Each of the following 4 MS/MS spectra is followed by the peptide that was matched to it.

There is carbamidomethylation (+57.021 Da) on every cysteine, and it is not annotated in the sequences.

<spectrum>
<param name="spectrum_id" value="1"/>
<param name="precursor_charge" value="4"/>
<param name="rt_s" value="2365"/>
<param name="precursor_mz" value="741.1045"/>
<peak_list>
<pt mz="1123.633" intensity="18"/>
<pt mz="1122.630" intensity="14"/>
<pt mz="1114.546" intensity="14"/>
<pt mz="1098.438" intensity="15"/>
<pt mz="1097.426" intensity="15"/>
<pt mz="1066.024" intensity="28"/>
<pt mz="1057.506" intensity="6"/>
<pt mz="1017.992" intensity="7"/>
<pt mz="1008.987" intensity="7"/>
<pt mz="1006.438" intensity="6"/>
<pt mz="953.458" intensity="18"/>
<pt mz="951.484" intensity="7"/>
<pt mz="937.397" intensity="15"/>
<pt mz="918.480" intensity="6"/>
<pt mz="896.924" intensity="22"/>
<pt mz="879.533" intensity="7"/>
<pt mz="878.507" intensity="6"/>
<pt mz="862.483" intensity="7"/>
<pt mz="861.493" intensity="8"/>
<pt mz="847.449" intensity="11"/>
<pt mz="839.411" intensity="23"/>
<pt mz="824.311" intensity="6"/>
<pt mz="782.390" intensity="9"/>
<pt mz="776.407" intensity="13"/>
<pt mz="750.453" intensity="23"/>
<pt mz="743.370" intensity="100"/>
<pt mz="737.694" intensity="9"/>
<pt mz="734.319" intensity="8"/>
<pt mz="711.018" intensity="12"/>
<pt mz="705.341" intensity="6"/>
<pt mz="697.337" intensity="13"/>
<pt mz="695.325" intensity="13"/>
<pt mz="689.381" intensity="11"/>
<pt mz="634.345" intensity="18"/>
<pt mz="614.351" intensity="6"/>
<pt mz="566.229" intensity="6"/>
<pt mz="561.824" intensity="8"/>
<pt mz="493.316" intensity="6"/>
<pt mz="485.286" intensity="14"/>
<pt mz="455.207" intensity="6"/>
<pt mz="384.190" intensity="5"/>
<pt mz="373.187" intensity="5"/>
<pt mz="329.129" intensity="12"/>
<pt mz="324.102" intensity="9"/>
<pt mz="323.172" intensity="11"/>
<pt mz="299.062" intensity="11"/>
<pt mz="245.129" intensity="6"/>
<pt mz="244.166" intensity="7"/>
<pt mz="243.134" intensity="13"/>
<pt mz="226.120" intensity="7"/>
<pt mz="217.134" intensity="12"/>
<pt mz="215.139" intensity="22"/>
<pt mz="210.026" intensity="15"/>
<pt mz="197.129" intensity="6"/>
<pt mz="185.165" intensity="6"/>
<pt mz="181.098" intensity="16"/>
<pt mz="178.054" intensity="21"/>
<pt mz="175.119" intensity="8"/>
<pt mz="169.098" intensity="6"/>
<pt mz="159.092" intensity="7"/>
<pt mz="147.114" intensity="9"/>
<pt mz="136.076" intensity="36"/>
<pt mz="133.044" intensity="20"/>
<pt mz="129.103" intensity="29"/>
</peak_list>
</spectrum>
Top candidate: EIYCPAPPQIDNGIIQGERDHYGYR (good, 90%)
Peak identities: 175.119: y1, 695.325: y5, 697.337: y11++, 782.390: y13++, 839.411: y14++, 896.924: y15++, 953.458: y16++, 1066.024: y18++, 711.018: y18+++, 1114.546: y19++, 743.370: y19+++, 243.134: b2, 566.229: b4, 734.319: b6, 1008.987: y17-NH3++, 1057.506: y18-NH3++, 215.139: a2, 169.098: PA internal, 226.120: PQ internal, 323.172: PPQ internal, 324.102: YC internal, 329.129: CPA internal, 133.044: Imm-C(cam), 136.076: Imm-Y

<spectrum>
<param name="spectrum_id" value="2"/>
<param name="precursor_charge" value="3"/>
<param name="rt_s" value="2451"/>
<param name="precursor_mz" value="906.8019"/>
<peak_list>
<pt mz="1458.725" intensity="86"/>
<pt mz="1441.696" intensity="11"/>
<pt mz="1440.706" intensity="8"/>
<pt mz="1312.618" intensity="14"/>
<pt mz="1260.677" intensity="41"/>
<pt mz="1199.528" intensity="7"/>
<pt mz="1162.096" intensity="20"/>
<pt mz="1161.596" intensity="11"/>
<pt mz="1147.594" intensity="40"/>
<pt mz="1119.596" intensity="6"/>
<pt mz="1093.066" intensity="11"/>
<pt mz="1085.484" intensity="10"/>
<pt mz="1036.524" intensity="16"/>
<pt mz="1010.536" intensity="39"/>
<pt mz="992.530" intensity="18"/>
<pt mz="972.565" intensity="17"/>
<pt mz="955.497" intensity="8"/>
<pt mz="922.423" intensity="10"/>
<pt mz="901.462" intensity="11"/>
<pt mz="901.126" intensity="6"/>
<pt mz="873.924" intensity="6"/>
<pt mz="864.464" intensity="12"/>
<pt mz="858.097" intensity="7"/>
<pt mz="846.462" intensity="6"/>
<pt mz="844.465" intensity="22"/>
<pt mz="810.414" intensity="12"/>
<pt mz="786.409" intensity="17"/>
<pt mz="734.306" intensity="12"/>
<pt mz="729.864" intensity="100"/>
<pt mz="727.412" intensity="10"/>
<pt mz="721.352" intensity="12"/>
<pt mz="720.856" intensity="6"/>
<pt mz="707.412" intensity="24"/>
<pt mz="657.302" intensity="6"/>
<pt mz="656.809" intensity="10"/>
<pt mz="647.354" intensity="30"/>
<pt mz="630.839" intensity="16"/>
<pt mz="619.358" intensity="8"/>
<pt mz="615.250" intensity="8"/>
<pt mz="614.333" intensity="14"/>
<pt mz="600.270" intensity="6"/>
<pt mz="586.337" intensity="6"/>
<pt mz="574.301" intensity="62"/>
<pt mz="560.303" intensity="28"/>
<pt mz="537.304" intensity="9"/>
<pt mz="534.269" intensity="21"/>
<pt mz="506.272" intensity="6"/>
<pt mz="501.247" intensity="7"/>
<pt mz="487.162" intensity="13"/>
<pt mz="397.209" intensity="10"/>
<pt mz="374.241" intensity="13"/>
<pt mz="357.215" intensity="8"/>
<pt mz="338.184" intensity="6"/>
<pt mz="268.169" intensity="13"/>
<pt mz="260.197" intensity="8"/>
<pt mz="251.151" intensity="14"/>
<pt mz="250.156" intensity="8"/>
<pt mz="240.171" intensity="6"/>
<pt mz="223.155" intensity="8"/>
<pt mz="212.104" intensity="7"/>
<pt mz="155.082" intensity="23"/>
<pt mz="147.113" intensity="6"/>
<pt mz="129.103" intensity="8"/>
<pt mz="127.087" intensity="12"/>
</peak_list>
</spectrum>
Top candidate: GPLEHLYSLHIPNCDKHGLYNLK (firm, 99%)
Peak identities: 147.113: y1, 260.197: y2, 374.241: y3, 537.304: y4, 707.412: y6, 844.465: y7, 972.565: y8, 1458.725: y12, 729.864: y12++, 786.409: y13++, 1036.524: y17++, 1093.066: y18++, 1161.596: y19++, 155.082: b2, 268.169: b3, 397.209: b4, 534.269: b5, 647.354: b6, 810.414: b7, 1010.536: b9, 1147.594: b10, 574.301: b10++, 1260.677: b11, 630.839: b11++, 873.924: b15++, 129.103: y1-H2O, 357.215: y3-NH3, 1440.706: y12-H2O, 1441.696: y12-NH3, 720.856: y12-H2O++, 721.352: y12-NH3++, 250.156: b3-H2O, 992.530: b9-H2O, 127.087: a2, 240.171: a3, 506.272: a5, 619.358: a6, 1119.596: a10, 901.126: parent-NH3+++, 212.104: PN internal, 223.155: HL-CO internal, 251.151: HL internal, 338.184: SLH internal, 487.162: PNCD internal, 501.247: HLYS internal, 901.462: parent-NH3+++ isotope, 1162.096: y19++ isotope

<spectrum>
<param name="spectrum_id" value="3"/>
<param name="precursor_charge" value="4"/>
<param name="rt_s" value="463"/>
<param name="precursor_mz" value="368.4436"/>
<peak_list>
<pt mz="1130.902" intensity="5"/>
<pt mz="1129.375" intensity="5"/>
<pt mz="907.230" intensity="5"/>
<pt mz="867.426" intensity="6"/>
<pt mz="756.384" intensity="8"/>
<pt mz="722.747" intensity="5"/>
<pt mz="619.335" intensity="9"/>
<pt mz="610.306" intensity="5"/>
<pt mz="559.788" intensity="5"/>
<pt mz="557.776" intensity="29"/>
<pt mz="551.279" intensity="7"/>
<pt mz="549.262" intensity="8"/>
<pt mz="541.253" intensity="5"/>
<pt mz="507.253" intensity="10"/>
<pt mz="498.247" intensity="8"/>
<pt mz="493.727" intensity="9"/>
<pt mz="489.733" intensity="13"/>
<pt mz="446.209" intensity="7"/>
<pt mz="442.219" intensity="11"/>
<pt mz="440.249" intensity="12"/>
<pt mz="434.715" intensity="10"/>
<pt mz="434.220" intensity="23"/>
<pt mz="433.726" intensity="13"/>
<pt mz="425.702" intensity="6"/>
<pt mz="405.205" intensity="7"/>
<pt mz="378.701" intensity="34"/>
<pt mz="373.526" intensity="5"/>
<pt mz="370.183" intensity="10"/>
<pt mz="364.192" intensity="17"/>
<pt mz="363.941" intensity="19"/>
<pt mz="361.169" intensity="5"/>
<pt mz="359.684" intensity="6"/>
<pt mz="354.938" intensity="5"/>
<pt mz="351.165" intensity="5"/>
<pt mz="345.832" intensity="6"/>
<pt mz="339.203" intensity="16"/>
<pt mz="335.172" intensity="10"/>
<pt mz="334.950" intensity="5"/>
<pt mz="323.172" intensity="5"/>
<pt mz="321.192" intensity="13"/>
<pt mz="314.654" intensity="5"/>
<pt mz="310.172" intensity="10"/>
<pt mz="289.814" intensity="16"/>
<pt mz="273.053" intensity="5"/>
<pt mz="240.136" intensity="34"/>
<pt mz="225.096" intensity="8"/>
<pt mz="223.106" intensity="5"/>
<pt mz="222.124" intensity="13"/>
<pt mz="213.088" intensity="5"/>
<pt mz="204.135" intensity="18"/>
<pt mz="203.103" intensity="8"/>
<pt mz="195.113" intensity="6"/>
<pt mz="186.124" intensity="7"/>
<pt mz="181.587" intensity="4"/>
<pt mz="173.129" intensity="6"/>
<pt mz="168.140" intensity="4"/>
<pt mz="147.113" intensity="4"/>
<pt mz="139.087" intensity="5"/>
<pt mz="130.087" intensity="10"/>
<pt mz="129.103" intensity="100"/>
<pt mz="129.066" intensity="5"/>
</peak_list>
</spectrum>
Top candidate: EKVTEQHRQMGK (firm, 99%)
Peak identities: 147.113: y1, 204.135: y2, 335.172: y3, 619.335: y5, 310.172: y5++, 378.701: y6++, 507.253: y8++, 557.776: y9++, 405.205: y10+++, 442.219: b11+++, 129.103: y1-H2O, 130.087: y1-NH3, 186.124: y2-H2O, 446.209: y4-NH3, 370.183: y6-NH3++, 867.426: y7-NH3, 434.220: y7-NH3++, 498.247: y8-H2O++, 549.262: y9-NH3++, 240.136: b2-H2O, 339.203: b3-H2O, 440.249: b4-H2O, 559.788: b9-H2O++, 363.941: parent-H2O++++, 364.192: parent-H2O++++ isotope

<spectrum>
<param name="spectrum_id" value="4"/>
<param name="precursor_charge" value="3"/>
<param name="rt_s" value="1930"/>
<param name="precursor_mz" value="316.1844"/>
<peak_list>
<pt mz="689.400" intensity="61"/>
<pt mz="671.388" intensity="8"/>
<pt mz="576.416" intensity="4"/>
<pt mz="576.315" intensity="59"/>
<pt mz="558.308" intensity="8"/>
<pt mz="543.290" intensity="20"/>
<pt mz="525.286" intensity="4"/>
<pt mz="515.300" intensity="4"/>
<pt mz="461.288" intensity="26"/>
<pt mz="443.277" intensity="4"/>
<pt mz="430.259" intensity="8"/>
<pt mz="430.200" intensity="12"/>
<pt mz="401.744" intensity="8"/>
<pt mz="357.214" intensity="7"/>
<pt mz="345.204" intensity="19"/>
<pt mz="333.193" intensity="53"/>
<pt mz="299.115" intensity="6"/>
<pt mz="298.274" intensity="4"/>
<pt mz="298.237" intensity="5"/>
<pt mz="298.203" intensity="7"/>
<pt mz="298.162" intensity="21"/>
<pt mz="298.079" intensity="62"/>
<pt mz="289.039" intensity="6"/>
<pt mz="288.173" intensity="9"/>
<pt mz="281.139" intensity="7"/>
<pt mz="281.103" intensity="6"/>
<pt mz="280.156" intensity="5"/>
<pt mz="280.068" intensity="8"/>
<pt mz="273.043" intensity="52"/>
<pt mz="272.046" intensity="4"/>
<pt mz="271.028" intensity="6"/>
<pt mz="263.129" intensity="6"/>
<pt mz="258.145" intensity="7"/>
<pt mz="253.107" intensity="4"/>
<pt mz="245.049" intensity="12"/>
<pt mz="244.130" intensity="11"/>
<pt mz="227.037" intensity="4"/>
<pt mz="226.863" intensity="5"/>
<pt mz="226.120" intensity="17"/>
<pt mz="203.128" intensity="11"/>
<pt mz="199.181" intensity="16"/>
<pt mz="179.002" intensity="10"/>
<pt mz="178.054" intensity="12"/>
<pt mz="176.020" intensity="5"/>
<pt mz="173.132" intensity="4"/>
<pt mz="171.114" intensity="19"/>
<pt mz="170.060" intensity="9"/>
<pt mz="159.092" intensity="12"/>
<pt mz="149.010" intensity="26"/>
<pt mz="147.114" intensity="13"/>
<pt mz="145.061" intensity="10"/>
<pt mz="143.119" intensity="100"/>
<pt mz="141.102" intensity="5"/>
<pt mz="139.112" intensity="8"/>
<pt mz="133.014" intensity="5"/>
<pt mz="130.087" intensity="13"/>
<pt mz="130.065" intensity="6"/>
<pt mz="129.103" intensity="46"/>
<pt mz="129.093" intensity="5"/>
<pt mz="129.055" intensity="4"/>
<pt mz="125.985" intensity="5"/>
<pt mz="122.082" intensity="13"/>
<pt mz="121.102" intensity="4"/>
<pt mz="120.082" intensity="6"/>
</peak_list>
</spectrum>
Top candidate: SGLLDKWK (firm, 99%)
Peak identities: 147.114: y1, 333.193: y2, 461.288: y3, 576.315: y4, 689.400: y5, 345.204: y5++, 401.744: y6++, 430.259: y7++, 145.061: b2, 258.145: b3, 129.103: y1-H2O, 130.087: y1-NH3, 443.277: y3-H2O, 558.308: y4-H2O, 671.388: y5-H2O, 357.214: LDK internal, 543.290: LDKW internal, 159.092: Imm-W

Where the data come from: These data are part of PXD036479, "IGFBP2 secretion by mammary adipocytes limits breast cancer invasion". Organism(s): Homo sapiens. Conditioned medium cross-linked with DTBP, GFP-trap pull-down, on-bead reduction/alkylation and trypsin digestion, C18 desalting; 50-min gradient LC-MS/MS on Q Exactive HF; label-free quantification in Proteome Discoverer 2.5. The sample was digested using trypsin. Fragment spectra were generated by HCD and measured on Q Exactive HF.